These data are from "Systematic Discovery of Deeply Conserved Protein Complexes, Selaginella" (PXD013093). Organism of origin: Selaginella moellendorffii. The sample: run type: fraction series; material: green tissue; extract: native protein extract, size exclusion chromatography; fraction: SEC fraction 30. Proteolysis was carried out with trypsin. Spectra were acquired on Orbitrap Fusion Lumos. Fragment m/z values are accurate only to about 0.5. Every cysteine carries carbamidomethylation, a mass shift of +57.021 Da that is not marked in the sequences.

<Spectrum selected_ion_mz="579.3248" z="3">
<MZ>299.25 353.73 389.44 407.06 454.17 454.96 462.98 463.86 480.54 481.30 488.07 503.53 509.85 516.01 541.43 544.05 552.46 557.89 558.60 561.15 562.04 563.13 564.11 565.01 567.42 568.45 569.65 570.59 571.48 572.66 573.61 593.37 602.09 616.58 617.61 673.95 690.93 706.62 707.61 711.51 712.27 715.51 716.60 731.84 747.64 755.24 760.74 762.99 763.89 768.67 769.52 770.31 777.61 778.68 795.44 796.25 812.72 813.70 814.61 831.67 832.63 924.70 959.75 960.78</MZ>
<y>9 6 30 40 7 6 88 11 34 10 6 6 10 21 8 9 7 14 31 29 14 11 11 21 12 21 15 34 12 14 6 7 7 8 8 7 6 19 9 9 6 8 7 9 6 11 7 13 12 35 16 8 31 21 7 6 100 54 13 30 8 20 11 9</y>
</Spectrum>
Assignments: 812.72 -> y7, 462.98 -> b9(2+), 813.70 -> y7 M+1, 407.06 -> y7(2+), 480.54 -> y8(2+), 777.61 -> b8, 389.44 -> b8(2+), 561.15 -> b11(2+), 516.01 -> y9(2+), 924.70 -> b9, 706.62 -> b7, 572.66 -> y10(2+), 762.99 -> y14(2+), 959.75 -> y8, 707.61 -> b7 M+1, 715.51 -> y6, 617.61 -> b12(2+), 616.58 -> y5, 593.37 -> b6, 503.53 -> y4
ID: NPPVNALAM[+15.9949]PVLWGLK
Estimated probability: 99%
Modifications: oxidation on M9 | Elemental formula: C81H130N20O20S | Precursor mass error: +2.0 ppm | Measured neutral mass: 1734.953 Da | Order taken from the database: N1-P2, P3-A6, W13-K16